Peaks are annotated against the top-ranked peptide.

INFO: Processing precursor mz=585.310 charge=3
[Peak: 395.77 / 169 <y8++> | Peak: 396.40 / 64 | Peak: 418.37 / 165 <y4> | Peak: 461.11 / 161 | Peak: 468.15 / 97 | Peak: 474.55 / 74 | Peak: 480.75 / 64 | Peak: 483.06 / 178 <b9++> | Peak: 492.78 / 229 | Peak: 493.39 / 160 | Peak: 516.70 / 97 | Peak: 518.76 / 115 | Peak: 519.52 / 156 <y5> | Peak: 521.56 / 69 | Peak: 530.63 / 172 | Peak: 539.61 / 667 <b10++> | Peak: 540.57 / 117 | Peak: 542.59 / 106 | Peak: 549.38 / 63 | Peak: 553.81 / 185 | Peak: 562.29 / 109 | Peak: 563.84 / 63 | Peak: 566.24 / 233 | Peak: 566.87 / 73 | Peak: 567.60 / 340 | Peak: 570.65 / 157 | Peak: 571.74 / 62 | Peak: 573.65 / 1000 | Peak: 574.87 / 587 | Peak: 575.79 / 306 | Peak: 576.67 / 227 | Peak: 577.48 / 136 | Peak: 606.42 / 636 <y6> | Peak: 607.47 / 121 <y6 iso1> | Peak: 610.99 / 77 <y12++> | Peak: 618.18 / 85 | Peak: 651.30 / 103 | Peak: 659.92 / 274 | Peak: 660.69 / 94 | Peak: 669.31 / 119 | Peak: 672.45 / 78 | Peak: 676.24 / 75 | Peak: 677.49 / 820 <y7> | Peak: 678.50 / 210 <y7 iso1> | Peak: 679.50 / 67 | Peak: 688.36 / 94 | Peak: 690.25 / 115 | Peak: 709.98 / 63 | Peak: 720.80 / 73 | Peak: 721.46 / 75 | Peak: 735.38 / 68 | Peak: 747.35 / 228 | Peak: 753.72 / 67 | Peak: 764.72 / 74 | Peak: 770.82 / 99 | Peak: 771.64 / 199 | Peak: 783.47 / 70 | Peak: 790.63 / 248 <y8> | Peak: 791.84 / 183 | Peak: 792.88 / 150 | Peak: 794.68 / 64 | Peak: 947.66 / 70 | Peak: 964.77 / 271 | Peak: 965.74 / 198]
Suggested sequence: GNFNTFLGLLASTGVDK, probability 99%
Mods: none; Formula: C79H124N20O25; Theoretical neutral mass: 1752.9046 Da; Cleavages seen: 6 of 16; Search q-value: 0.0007; Observed mass: 1752.908 Da

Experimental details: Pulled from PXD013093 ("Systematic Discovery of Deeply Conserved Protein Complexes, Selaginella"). Species sampled: Selaginella moellendorffii. Digestion of the proteins employed trypsin. The mass spectrometer used for acquisition was Orbitrap Fusion Lumos. The fragment scans are low resolution (about ±0.5 m/z).